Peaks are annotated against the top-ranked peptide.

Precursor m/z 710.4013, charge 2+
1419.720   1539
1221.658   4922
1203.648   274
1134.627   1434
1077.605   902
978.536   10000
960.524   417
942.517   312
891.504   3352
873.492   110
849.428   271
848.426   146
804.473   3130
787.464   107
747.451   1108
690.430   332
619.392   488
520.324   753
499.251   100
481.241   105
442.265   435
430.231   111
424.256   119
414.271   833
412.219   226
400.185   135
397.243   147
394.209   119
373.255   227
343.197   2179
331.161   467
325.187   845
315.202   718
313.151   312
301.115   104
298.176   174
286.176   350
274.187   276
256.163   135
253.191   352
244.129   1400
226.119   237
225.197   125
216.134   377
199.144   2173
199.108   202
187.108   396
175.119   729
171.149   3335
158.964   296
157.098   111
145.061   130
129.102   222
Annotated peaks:
129.102	internal GV-CO
145.061	internal SG
157.098	internal GV
171.149	a2
175.119	y1
187.108	internal VS
199.144	b2
226.119	internal VSG-H2O
244.129	internal VSG
274.187	y2
286.176	b3
315.202	a4
325.187	b4-H2O
331.161	internal SGVS
343.197	b4
373.255	y3
414.271	a5
424.256	b5-H2O
442.265	b5
520.324	y4
619.392	y5
690.430	y6
747.451	y7
804.473	y8
873.492	y9-H2O
891.504	y9
960.524	y10-H2O
978.536	y10
1077.605	y11
1134.627	y12
1203.648	y13-H2O
1221.658	y13
Suggested sequence: VVSGVSSGGAVFVVR - 99%
PTMs: none
Chemical formula: C63H106N18O19
Calculated monoisotopic mass: 1418.7882 Da
Precursor error: -0.1 ppm
Share of listed intensity explained: 89%
Protein match: ABC uptake transporter, substrate-binding protein (NVIE_028050, A0A060HUG7)
Protein positions: 116-130

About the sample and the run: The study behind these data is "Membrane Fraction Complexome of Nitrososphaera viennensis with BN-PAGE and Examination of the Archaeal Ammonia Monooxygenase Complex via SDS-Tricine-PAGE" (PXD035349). Organism of origin: Nitrososphaera viennensis EN76. Sample conditions: strain: EN76; material: membrane fraction; medium: freshwater medium with ammonium chloride and pyruvate; setting: continuous bioreactor culture; extract: n-dodecyl-beta-D-maltoside solubilised membrane proteins, gel bands. Enzymatic digestion was performed using trypsin. Note that the instrument was Q Exactive HF. These are deconvoluted peaks, so an ion of higher charge, the precursor included, can appear at its 1+ m/z.